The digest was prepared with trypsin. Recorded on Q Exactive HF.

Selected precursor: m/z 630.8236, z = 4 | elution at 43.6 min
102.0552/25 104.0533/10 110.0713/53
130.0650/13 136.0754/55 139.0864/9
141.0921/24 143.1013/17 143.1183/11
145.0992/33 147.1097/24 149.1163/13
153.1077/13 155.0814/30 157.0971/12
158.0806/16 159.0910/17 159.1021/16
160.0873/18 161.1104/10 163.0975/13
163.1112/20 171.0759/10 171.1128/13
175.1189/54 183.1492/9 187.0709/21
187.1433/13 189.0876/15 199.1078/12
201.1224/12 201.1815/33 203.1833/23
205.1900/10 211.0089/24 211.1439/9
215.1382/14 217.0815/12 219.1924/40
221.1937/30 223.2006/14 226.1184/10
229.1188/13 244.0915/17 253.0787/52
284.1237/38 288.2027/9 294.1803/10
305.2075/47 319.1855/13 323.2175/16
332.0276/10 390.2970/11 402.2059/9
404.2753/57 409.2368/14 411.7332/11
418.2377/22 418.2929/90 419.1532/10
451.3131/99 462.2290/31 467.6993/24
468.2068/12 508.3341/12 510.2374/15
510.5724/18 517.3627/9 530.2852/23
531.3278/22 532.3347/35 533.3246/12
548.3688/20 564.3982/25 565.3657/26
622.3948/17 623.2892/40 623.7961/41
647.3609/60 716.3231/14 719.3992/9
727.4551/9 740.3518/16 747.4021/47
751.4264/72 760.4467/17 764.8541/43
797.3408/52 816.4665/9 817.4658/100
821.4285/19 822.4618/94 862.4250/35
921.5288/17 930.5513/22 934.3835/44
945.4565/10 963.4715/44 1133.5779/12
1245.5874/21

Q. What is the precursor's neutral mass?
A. 2519.265 Da, where the mass equals 4 times (m/z − 1.00728).

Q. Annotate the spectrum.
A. imm(E) at 102.0552, imm(H) at 110.0713, imm(Y) at 136.0754, y1 at 175.1189, int(APG) at 226.1184, int(PGE) at 284.1237, a1 at 390.2970, b1 at 418.2929, y4 at 462.2290, y8^2+ at 467.6993, y14^3+ at 510.2374, y14^3+ isotope at 510.5724, b2 at 565.3657, b3 at 622.3948, y11^2+ at 623.2892, y11^2+ isotope at 623.7961, y13^2+ at 716.3231, b4 at 751.4264, y14^2+ at 764.8541, y7 at 797.3408, b5 at 822.4618, b6 at 921.5288, y8 at 934.3835, y11 at 1245.5874

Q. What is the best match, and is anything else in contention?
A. [+304.2054]-IFGEAVAPGEPTIHGYDASER (0.99)

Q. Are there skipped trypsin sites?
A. No missed cleavages.

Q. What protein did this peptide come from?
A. protein-tyrosine-phosphatase (C7M84_002575, A0A423TQH5), residues 753 to 773.

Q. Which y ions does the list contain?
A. y1, y4, y7, y8, y11, y13 and y14.